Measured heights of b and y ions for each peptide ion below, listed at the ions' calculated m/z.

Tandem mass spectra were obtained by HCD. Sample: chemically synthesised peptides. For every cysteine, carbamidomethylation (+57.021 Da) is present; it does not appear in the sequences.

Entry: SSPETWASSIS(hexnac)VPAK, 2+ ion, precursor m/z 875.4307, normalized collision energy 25
peak(1349.695, 16) (y11); peak(1248.647, 34) (y10); peak(1062.568, 77) (y9); peak(991.531, 65) (y8); peak(904.499, 29) (y7); peak(817.467, 7) (y6); peak(788.399, 73) (y13(2+)); peak(759.331, 22) (b7)
peak(704.383, 25) (y5); peak(688.294, 20) (b6); peak(502.214, 24) (b5); peak(414.271, 17) (y4); peak(401.167, 8) (b4); peak(315.203, 100) (y3); peak(147.113, 5) (y1)

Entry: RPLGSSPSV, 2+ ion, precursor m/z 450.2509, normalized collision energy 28
peak(782.416, 14) (b8); peak(598.331, 57) (b6); peak(511.299, 16) (b5); peak(391.711, 100) (b8(2+)); peak(389.203, 7) (y4); peak(348.195, 57) (b7(2+)); peak(302.171, 37) (y3); peak(299.669, 6) (b6(2+))
peak(254.161, 4) (b2); peak(205.118, 10) (y2); peak(118.086, 13) (y1)

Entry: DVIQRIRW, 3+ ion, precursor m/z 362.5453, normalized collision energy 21
peak(485.801, 3) (y7(2+)); peak(436.267, 100) (y6(2+)); peak(379.725, 12) (y5(2+)); peak(315.695, 1) (y4(2+)); peak(215.103, 5) (b2); peak(205.097, 3) (y1)

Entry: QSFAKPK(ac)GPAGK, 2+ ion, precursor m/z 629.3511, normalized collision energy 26
peak(1129.636, 3) (y11); peak(1111.589, 3) (b11); peak(1042.604, 19) (y10); peak(895.536, 23) (y9); peak(829.457, 3) (b7); peak(824.499, 21) (y8); peak(696.404, 100) (y7); peak(565.322, 21) (y11(2+))
peak(562.298, 2) (b5); peak(556.298, 11) (b11(2+)); peak(521.806, 25) (y10(2+)); peak(434.203, 15) (b4); peak(429.246, 14) (y5); peak(412.753, 10) (y8(2+)); peak(372.224, 7) (y4); peak(363.166, 12) (b3)
peak(216.098, 13) (b2); peak(204.134, 13) (y2); peak(147.113, 7) (y1)

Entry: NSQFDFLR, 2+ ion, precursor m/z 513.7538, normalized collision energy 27
peak(912.457, 8) (y7); peak(825.425, 46) (y6); peak(697.367, 100) (y5); peak(550.298, 40) (y4); peak(477.209, 3) (b4); peak(456.732, 6) (y7(2+)); peak(435.271, 22) (y3); peak(413.216, 5) (y6(2+))
peak(330.141, 15) (b3); peak(288.203, 10) (y2); peak(202.082, 24) (b2); peak(175.119, 13) (y1)

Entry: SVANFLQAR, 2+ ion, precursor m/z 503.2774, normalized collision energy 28
peak(819.447, 100) (y7); peak(748.410, 34) (y6); peak(634.367, 26) (y5); peak(519.256, 4) (b5); peak(487.299, 31) (y4); peak(410.227, 2) (y7(2+)); peak(374.709, 1) (y6(2+)); peak(374.215, 17) (y3)
peak(372.188, 3) (b4); peak(317.687, 1) (y5(2+)); peak(258.145, 8) (b3); peak(246.156, 6) (y2); peak(187.108, 35) (b2); peak(175.119, 3) (y1)

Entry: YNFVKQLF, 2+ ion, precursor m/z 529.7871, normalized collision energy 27
peak(895.504, 24) (y7); peak(893.488, 40) (b7); peak(781.461, 71) (y6); peak(780.404, 38) (b6); peak(652.345, 7) (b5); peak(634.392, 36) (y5); peak(535.324, 43) (y4); peak(524.250, 9) (b4)
peak(425.182, 26) (b3); peak(407.229, 7) (y3); peak(390.706, 5) (b6(2+)); peak(279.170, 13) (y2); peak(278.114, 91) (b2); peak(166.086, 100) (y1)

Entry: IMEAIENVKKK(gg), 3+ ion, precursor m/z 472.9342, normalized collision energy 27
peak(1043.621, 2) (y8); peak(972.584, 3) (y7); peak(859.500, 11) (y6); peak(730.457, 7) (y5); peak(652.356, 75) (y10(2+)); peak(616.414, 3) (y4); peak(586.835, 100) (y9(2+)); peak(578.823, 5) (b10(2+))
peak(522.314, 27) (y8(2+)); peak(517.346, 5) (y3); peak(486.795, 14) (y7(2+)); peak(445.212, 2) (b4); peak(430.253, 5) (y6(2+)); peak(389.251, 5) (y2); peak(374.174, 1) (b3); peak(365.732, 2) (y5(2+))
peak(261.156, 5) (y1); peak(245.132, 10) (b2)